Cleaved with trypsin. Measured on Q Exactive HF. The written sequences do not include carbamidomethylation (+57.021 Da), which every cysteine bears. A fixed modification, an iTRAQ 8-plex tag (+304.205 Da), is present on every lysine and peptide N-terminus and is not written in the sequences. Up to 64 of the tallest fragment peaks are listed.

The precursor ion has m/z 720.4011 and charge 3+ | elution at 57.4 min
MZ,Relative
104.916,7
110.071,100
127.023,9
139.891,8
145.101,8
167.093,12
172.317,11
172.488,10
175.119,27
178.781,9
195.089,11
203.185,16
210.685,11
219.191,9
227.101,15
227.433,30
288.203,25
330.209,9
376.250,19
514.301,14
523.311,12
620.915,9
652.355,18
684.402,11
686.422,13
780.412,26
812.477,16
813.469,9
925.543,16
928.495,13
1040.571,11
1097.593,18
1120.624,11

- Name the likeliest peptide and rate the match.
  AFEQFLGHLQAVPELR (confidence 99%)

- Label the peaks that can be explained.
  110.071: imm H
167.093: int(GH-CO)
175.119: y1
195.089: int(GH)
227.101: int(PE)
288.203: y2
376.250: b1
514.301: y4
523.311: b2
652.355: b3
684.402: y6
780.412: b4
925.543: y8
1040.571: b6
1097.593: b7